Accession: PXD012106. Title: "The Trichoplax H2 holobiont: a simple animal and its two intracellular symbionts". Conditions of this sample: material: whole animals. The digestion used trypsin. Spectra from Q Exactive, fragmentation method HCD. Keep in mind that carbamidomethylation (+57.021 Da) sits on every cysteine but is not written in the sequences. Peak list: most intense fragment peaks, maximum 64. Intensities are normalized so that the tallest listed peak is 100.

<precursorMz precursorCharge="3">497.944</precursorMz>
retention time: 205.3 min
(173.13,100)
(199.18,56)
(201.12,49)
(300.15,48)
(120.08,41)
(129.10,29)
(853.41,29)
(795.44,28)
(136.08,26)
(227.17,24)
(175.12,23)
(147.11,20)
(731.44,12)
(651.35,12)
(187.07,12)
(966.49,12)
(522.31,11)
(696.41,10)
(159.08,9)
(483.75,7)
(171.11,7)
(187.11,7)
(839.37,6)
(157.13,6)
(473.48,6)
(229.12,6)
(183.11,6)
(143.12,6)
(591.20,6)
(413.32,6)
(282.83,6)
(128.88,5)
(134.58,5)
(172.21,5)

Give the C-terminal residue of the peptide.
Arginine [R].

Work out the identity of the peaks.
mz,ion
175.12,y1
522.31,y4
651.35,y5
853.41,y7
966.49,y8
483.75,y8^2
227.17,b2
199.18,a2
300.15,int. LDA

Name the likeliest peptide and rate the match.
ILDAIISDEPIHR
Conf.: secure, 99%
Runners-up: none in contention

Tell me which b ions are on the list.
b2.

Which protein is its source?
Tr-type G domain-containing protein (TRIADDRAFT_22861, B3RQS2, Trichoplax adhaerens), residues 792 to 804.

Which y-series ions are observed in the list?
y1, y4, y5, y7 and y8.

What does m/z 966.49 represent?
m/z 966.49, ion y8, the last 8 residues (ISDEPIHR), charge 1+.